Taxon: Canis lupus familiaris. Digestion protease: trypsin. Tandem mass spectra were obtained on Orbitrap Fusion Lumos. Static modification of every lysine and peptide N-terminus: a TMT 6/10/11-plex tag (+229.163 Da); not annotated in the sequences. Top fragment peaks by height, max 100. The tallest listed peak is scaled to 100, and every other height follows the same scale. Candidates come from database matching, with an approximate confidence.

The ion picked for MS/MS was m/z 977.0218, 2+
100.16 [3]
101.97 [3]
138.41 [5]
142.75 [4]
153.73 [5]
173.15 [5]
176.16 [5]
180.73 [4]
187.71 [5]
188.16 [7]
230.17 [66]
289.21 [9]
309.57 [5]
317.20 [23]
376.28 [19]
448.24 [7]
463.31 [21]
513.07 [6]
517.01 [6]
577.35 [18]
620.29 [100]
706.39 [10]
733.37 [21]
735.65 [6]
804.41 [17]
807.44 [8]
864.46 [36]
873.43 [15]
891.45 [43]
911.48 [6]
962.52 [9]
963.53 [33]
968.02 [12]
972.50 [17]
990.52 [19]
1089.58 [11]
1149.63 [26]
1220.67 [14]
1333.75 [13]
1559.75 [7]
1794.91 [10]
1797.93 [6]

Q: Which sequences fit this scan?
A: SMGDIASVVGTENSK (confident, 99%)

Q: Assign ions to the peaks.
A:
y_1: 376.28
y_2: 463.31
y_3: 577.35
y_4: 706.39
y_5: 807.44
y_6: 864.46
y_7: 963.53
y_9: 1149.63
y_10: 1220.67
y_11: 1333.75
b_1: 317.20
b_2: 448.24
b_4: 620.29
b_5: 733.37
b_6: 804.41
b_7: 891.45
b_8: 990.52
b_9: 1089.58
b_7-H2O: 873.43
b_8-H2O: 972.50
b_14-H2O: 1559.75
a_1: 289.21
a_8: 962.52
precursor-H2O²⁺: 968.02
intact tag: 230.17

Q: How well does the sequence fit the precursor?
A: m/z (calc) = 977.0218; error = 0.0 ppm.

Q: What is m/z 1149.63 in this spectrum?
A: The peak at m/z 1149.63 belongs to y_9, i.e. the last 9 residues (SVVGTENSK), charge 1+.

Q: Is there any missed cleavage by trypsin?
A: None were missed.